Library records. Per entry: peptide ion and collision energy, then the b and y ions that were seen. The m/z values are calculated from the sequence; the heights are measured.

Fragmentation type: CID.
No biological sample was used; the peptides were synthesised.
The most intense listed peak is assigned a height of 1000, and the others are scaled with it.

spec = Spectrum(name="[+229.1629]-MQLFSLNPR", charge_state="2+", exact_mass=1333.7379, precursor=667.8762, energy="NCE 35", peaks=[(272.1717, 260, "y2"), (361.2107, 420, "b1"), (386.2146, 80, "y3"), (489.2693, 600, "b2"), (499.2987, 70, "y4"), (586.3307, 310, "y5"), (602.3533, 600, "b3"), (733.3992, 560, "y6"), (749.4218, 400, "b4"), (836.4538, 470, "b5"), (846.4832, 540, "y7"), (949.5378, 330, "b6"), (974.5418, 770, "y8"), (1063.5808, 1000, "b7"), (1160.6335, 110, "b8")])

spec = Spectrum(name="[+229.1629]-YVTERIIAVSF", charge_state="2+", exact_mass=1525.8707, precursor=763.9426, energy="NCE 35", peaks=[(253.1183, 50, "y2"), (352.1867, 20, "y3"), (393.2336, 170, "b1"), (423.2238, 20, "y4"), (439.7503, 190, "b5(2+)"), (467.7715, 10, "y8(2+)"), (492.3019, 120, "b2"), (496.2923, 90, "b6(2+)"), (518.2953, 10, "y9(2+)"), (536.3079, 10, "y5"), (552.8344, 300, "b7(2+)"), (567.8295, 20, "y10(2+)"), (588.3529, 710, "b8(2+)"), (593.3496, 90, "b3"), (637.8871, 1000, "b9(2+)"), (649.3920, 30, "y6"), (681.4031, 540, "b10(2+)"), (722.3922, 160, "b4"), (805.4930, 160, "y7"), (878.4933, 30, "b5"), (934.5356, 50, "y8"), (991.5774, 40, "b6"), (1035.5834, 160, "y9"), (1104.6615, 80, "b7"), (1134.6517, 230, "y10"), (1175.6986, 120, "b8"), (1274.7670, 100, "b9"), (1361.7991, 10, "b10")])

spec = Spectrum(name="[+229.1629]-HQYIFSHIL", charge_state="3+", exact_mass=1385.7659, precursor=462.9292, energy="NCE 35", peaks=[(184.1182, 23, "b1(2+)"), (245.1860, 116, "y2"), (248.1475, 256, "b2(2+)"), (308.6763, 23, "y5(2+)"), (329.6791, 581, "b3(2+)"), (365.2183, 58, "y6(2+)"), (367.2291, 419, "b1"), (386.2212, 442, "b4(2+)"), (446.7500, 23, "y7(2+)"), (469.2769, 70, "y4"), (495.2877, 256, "b2"), (503.2714, 58, "b6(2+)"), (510.7793, 116, "y8(2+)"), (571.8008, 1000, "b7(2+)"), (616.3453, 570, "y5"), (628.3429, 151, "b8(2+)"), (658.3510, 209, "b3"), (729.4294, 267, "y6"), (771.4351, 35, "b4"), (892.4927, 58, "y7"), (918.5035, 23, "b5"), (1005.5355, 47, "b6")])